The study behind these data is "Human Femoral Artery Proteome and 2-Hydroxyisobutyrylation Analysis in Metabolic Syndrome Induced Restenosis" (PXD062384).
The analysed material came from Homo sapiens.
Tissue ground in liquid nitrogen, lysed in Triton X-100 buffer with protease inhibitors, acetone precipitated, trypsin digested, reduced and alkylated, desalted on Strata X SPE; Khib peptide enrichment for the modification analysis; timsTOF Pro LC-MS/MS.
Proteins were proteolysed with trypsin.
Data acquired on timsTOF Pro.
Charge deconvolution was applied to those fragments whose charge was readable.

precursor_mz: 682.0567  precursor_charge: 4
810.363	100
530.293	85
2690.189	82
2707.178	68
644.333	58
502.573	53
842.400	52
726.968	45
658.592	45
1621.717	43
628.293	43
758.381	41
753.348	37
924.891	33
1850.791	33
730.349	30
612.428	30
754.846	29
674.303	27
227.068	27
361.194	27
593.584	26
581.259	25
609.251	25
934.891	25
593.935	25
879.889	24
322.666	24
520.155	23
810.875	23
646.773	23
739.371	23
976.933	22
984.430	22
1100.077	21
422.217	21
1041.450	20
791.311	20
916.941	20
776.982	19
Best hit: DQC[Carbamidomethyl]DKC[Carbamidomethyl]REILSVDC[Carbamidomethyl]STNNPSQAK (60%)
Measured neutral mass: 2724.198 Da
Matched peaks: 227.068 -> b(2)-NH3+, 322.666 -> y(6)++, 530.293 -> y(5)+, 644.333 -> y(6)+, 758.381 -> y(7)+, 810.363 -> b(13)++, 842.400 -> y(8)-NH3+, 924.891 -> b(15)-H2O++, 984.430 -> b(16)++, 1041.450 -> b(17)++